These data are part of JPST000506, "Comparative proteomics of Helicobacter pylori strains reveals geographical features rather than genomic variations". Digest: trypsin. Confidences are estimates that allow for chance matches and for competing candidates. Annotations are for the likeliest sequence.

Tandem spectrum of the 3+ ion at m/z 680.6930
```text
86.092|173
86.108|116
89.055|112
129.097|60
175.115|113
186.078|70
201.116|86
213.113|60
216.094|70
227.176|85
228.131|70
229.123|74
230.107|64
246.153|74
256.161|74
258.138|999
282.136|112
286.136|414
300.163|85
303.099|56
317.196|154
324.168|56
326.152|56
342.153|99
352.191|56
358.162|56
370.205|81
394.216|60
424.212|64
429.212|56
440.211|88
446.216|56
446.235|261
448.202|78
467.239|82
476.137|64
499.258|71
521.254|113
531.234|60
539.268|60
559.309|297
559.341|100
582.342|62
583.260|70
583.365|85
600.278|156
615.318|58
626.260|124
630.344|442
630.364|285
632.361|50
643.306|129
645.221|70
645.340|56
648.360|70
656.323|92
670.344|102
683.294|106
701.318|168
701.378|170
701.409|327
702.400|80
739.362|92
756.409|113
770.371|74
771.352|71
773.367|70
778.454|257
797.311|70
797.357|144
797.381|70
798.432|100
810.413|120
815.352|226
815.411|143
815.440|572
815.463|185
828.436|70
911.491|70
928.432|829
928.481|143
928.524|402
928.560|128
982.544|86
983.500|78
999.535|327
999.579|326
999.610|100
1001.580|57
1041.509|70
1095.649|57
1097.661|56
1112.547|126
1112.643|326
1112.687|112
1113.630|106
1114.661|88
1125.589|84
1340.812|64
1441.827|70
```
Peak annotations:
928.43	b8
815.44	y8
286.14	b2
928.52	y9
1112.64	y11
559.31	y5
630.36	y6
446.24	y4
815.35	b7
701.32	b6
317.20	y3
797.36	b7-H2O
1112.55	b10
683.29	b6-H2O
982.54	y10-NH3
300.16	y3-NH3
246.15	y2
1041.51	b9
911.49	y9-NH3
429.21	y4-NH3
First choice: (cam)-DIADQTNLLALNAAIEAAR
Assignment confidence: unlikely, 35%
Lower-ranked matches: D(cam)IADQTNLLALNAAIEAAR - unlikely, 30%
Positional isomers that this scan does not fully resolve.